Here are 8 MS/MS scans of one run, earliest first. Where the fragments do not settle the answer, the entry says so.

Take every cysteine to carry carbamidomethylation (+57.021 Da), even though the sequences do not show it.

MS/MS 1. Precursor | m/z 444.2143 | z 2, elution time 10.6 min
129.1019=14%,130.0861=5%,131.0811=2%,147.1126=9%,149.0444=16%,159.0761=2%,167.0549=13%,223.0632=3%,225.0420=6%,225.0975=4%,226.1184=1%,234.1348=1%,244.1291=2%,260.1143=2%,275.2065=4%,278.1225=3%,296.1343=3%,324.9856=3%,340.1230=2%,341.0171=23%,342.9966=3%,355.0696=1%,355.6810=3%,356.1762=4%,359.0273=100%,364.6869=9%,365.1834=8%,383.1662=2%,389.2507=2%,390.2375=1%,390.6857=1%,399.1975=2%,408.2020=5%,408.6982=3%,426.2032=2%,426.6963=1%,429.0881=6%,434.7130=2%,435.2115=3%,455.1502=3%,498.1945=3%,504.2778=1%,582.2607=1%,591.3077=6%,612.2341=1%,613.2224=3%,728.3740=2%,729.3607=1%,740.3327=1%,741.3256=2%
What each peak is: 129.1019 [y1-H2O], 130.0861 [y1-NH3], 131.0811 [a2], 147.1126 [y1], 159.0761 [b2], 244.1291 [y4-H2O(2+)], 275.2065 [y2], 278.1225 [b3-H2O], 296.1343 [b3], 356.1762 [y6-H2O(2+)], 365.1834 [y6(2+)], 383.1662 [b4], 390.2375 [y3], 408.6982 [y7(2+)], 435.2115 [prec-H2O(2+)], 498.1945 [b5], 613.2224 [b6], 729.3607 [y6], 741.3256 [b7]
Putative peptide: ASHSDN[Deamidated]KK
Confidence: 55%
Could also be: ASHSDNKK as its M+1 isotope, 45%
Either deamidation, or the instrument picked a heavier isotope.
Organism: Dicentrarchus labrax

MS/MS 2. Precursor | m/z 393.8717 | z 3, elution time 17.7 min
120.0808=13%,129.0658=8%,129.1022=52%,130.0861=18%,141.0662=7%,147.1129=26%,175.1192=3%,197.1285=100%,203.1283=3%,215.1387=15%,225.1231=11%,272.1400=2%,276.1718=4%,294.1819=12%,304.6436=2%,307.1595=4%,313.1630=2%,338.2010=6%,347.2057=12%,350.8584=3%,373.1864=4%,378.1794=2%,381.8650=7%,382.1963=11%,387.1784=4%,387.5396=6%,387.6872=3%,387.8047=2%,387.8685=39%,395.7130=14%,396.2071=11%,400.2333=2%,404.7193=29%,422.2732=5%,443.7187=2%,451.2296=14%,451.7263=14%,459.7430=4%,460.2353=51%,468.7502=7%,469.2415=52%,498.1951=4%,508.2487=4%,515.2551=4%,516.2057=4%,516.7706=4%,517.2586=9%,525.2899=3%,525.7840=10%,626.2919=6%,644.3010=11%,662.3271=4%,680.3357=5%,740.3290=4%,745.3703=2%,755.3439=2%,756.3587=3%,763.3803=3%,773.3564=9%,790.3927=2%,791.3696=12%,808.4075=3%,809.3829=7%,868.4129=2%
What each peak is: 120.0808 [imm(F)], 129.1022 [y1-H2O], 130.0861 [y1-NH3], 147.1129 [y1], 203.1283 [y3-NH3(2+)], 215.1387 [a2], 225.1231 [b2-H2O], 276.1718 [y2-H2O], 294.1819 [y2], 313.1630 [y7(3+)], 338.2010 [y5-H2O(2+)], 347.2057 [y5(2+)], 350.8584 [y8(3+)], 387.8685 [prec-H2O(3+)], 395.7130 [y6-H2O(2+)], 396.2071 [y6-NH3(2+)], 400.2333 [int(RDK)], 404.7193 [y6(2+)], 422.2732 [y3], 443.7187 [b7(2+)], 460.2353 [y7-H2O(2+)], 469.2415 [y7(2+)], 508.2487 [b8-H2O(2+)], 515.2551 [int(DRDK)], 516.2057 [int(Q[Deamidated]DRD)], 517.2586 [b8(2+)], 525.7840 [y8(2+)], 740.3290 [b6-H2O], 868.4129 [b7-H2O]
Putative peptide: ELQ[Deamidated]DRDKFK
Confidence: 99%
Could also be: none in contention
Elemental formula: C51H82N14O18
Precursor mass error: +0.1 ppm
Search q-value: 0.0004
Organism: Dicentrarchus labrax
Residues the ladder does not order: R5-D6

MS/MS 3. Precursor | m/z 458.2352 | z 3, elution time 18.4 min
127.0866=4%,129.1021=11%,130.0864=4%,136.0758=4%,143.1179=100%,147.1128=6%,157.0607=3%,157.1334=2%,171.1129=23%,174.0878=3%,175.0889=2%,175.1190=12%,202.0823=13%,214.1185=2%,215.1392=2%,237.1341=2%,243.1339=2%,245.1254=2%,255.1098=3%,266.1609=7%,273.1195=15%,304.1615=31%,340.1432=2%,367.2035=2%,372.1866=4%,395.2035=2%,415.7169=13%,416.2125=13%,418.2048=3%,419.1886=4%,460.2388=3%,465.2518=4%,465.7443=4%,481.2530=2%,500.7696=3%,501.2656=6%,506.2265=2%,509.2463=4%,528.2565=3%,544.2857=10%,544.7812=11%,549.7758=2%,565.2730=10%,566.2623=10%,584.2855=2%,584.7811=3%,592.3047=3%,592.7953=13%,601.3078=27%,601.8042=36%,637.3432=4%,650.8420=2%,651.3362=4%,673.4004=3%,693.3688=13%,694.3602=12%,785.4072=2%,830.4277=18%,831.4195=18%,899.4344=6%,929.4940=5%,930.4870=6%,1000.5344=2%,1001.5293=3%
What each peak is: 143.1179 [a2], 171.1129 [b2], 174.0878 [int(NS-CO)], 175.1190 [y1], 202.0823 [int(NS)], 214.1185 [int(VN)], 237.1341 [int(VH)], 255.1098 [int(NSA-H2O)], 266.1609 [int(HK)], 273.1195 [int(NSA)], 304.1615 [y2], 372.1866 [b4], 395.2035 [int(SAVH)], 416.2125 [y6(2+)], 419.1886 [y3], 465.7443 [y7(2+)], 501.2656 [y8(2+)], 528.2565 [int(HKFN[Deamidated])], 544.7812 [y9(2+)], 566.2623 [y4], 592.7953 [y10-H2O(2+)], 601.8042 [y10(2+)], 651.3362 [y11(2+)], 694.3602 [y5], 831.4195 [y6], 930.4870 [y7], 1001.5293 [y8]
Putative peptide: AVNSAVHKFN[Deamidated]ER
Confidence: 98%
Could also be: none in contention
Elemental formula: C59H93N19O19
Precursor mass error: -4.2 ppm
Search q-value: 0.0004
Organism: Dicentrarchus labrax
Residues the ladder does not order: none

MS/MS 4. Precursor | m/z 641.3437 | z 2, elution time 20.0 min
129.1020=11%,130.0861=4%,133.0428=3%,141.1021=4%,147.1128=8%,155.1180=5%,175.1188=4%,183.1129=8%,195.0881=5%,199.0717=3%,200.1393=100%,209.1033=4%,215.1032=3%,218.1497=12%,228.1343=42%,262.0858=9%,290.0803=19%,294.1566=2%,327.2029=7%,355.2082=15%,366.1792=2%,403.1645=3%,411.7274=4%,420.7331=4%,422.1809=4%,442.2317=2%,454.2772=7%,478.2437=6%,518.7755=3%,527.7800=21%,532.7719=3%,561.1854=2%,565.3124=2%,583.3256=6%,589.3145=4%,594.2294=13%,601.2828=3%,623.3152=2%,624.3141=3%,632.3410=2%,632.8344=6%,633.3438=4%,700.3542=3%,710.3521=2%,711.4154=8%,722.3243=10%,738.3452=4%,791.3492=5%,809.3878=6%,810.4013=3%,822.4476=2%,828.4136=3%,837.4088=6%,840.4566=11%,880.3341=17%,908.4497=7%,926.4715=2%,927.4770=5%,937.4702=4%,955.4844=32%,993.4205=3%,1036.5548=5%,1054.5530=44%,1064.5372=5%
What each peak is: 129.1020 [y1-H2O], 130.0861 [y1-NH3], 147.1128 [y1], 200.1393 [a2], 209.1033 [int(HA)], 215.1032 [int(VD)], 218.1497 [y2], 228.1343 [b2], 327.2029 [b3], 355.2082 [y3], 366.1792 [int(EVH)], 411.7274 [y7-H2O(2+)], 420.7331 [y7(2+)], 442.2317 [b4], 454.2772 [y4], 478.2437 [y8(2+)], 518.7755 [y9-H2O(2+)], 527.7800 [y9(2+)], 532.7719 [b9(2+)], 565.3124 [y5-H2O], 583.3256 [y5], 632.3410 [prec-H2O(2+)], 632.8344 [prec-NH3(2+)], 711.4154 [y6], 810.4013 [b7-H2O], 822.4476 [y7-H2O], 828.4136 [b7], 840.4566 [y7], 927.4770 [b8], 937.4702 [y8-H2O], 955.4844 [y8], 1054.5530 [y9], 1064.5372 [b9]
Putative peptide: NIVDEKEVHAK
Confidence: 99%
Could also be: none in contention
Elemental formula: C55H92N16O19
Precursor mass error: +0.3 ppm
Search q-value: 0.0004
Organism: Dicentrarchus labrax
Specificity: one end was not made by the enzyme
Residues the ladder does not order: N1-I2

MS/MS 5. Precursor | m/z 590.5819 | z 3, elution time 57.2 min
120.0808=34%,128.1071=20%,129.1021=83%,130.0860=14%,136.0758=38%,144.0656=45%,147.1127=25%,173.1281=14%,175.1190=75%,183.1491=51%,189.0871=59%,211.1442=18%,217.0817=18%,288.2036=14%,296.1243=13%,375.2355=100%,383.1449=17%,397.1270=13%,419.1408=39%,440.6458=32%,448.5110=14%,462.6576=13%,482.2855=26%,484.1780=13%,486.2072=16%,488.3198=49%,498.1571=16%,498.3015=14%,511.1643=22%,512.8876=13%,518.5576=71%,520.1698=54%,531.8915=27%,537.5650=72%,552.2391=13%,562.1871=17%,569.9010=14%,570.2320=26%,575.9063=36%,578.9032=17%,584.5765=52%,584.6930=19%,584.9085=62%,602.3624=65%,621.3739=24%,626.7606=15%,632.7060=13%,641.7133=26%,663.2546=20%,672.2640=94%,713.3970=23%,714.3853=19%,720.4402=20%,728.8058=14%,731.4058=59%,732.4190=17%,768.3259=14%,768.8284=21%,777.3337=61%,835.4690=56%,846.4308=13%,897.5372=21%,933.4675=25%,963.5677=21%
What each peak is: 175.1190 [y1], 183.1491 [int(PL-CO)], 189.0871 [a2], 211.1442 [int(PL)], 217.0817 [b2], 288.2036 [y2], 296.1243 [b3-H2O], 375.2355 [y3], 486.2072 [y12(3+)], 488.3198 [y4], 518.5576 [y13(3+)], 552.2391 [y14(3+)], 584.5765 [prec-H2O(3+)], 584.9085 [prec-NH3(3+)], 602.3624 [y5], 663.2546 [y11-H2O(2+)], 672.2640 [y11(2+)], 713.3970 [y6-H2O], 714.3853 [y6-NH3], 728.8058 [y12(2+)], 731.4058 [y6], 768.3259 [y13-H2O(2+)], 768.8284 [y13-H2O(2+) 13C], 777.3337 [y13(2+)], 846.4308 [y7], 933.4675 [y8]
Putative peptide: DTPLPCDSDENISIR and a calcium ion in place of two protons (+37.947 Da), position not fixed by the fragments
Confidence: 90%
Could also be: none in contention

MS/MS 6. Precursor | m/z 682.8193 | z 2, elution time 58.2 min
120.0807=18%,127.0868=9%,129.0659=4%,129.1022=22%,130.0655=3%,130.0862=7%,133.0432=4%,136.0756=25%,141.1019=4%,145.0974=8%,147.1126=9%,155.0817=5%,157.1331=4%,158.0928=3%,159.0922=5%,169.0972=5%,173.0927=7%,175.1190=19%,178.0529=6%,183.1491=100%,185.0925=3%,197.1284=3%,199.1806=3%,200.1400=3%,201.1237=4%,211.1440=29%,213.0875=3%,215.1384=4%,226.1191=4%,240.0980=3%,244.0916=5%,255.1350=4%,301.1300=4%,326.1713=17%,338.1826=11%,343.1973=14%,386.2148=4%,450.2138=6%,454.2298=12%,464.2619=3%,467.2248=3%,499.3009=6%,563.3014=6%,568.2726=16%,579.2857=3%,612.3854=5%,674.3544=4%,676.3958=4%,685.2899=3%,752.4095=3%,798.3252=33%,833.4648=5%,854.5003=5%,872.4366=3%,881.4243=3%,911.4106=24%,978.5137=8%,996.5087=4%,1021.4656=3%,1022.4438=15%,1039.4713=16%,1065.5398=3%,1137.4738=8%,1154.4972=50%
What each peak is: 136.0756 [imm(Y)], 158.0928 [y1-NH3], 175.1190 [y1], 183.1491 [a2], 211.1440 [b2], 244.0916 [int(DQ)], 326.1713 [b3], 338.1826 [y2], 454.2298 [b4], 467.2248 [y3], 568.2726 [y4], 798.3252 [y6], 911.4106 [y7], 1021.4656 [y8-H2O], 1022.4438 [y8-NH3], 1039.4713 [y8], 1137.4738 [y9-NH3], 1154.4972 [y9]
Putative peptide: [Delta:H(2)C(2)]-ALDQLDDTEYR
Confidence: 80%
Could also be: none in contention

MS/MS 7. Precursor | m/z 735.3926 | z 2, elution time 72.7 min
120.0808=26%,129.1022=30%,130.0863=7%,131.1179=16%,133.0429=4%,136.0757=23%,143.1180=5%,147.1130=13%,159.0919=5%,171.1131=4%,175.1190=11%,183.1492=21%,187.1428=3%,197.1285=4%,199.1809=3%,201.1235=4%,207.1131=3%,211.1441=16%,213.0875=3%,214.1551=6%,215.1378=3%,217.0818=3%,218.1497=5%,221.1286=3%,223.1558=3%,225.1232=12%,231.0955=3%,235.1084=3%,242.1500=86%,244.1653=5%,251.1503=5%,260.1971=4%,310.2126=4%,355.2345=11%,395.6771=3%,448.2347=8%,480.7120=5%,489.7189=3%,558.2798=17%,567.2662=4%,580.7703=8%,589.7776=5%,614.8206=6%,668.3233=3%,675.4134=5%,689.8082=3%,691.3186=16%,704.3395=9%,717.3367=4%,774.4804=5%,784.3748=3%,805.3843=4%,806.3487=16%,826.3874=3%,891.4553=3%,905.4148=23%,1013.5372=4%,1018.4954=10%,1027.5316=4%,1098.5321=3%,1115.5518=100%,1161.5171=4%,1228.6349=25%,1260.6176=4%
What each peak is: 133.0429 [imm(C(cam))], 175.1190 [y1], 183.1492 [int(LP-CO)], 211.1441 [int(LP)], 214.1551 [a2], 225.1232 [b2-NH3], 242.1500 [b2], 310.2126 [int(PIV)], 355.2345 [b3], 448.2347 [y3], 558.2798 [y9(2+)], 614.8206 [y10(2+)], 668.3233 [int(PIVDQD)], 691.3186 [y5], 806.3487 [y6], 905.4148 [y7], 1018.4954 [y8], 1098.5321 [y9-NH3], 1115.5518 [y9], 1228.6349 [y10]
Putative peptide: IQLPIVDQDICR
Confidence: 99%
Could also be: none in contention
Elemental formula: C63H108N18O20S
Precursor mass error: -0.1 ppm
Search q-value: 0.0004
Organism: Dicentrarchus labrax
Specificity: one end was not made by the enzyme
Residues the ladder does not order: I1-Q2, Q8-D9, I10-C11

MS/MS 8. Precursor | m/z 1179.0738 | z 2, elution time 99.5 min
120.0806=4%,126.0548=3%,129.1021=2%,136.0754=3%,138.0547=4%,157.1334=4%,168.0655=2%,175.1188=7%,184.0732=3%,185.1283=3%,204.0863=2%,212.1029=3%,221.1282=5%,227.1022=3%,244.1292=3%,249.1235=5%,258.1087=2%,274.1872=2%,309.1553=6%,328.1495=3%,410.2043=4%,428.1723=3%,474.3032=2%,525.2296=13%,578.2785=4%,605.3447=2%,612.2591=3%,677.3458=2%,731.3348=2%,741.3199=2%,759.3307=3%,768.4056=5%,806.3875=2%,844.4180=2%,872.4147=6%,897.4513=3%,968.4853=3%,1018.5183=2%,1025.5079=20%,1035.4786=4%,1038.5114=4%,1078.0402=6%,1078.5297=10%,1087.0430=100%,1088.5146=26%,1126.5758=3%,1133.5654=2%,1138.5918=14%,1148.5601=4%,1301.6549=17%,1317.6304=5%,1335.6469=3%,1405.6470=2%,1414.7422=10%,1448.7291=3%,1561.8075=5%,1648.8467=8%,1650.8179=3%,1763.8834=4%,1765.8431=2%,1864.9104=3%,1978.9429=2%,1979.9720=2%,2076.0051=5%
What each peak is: 120.0806 [imm(F)], 129.1021 [y1-H2O], 221.1282 [a2], 249.1235 [b2], 578.2785 [y6], 677.3458 [y7], 806.3875 [y8], 1133.5654 [y11], 1317.6304 [y12-H2O], 1335.6469 [y12], 1448.7291 [y13], 1864.9104 [y16]
Putative peptide: TFFPETWIW[Oxidation]DLVEVGESGTK
Confidence: 40%
Could also be: none in contention

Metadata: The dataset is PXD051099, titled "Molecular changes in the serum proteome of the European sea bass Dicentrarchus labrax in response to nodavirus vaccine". Sample origin: Dicentrarchus labrax. Serum proteins run briefly into SDS-PAGE, excised as a single band, trypsin digested; peptides separated by reverse-phase nanoLC (Vanquish Neo) and analysed label-free on an Orbitrap Exploris 480. Recorded for this sample: material: blood serum. Proteolysis was carried out with trypsin. The experiment used Orbitrap Exploris 480 as its mass spectrometer.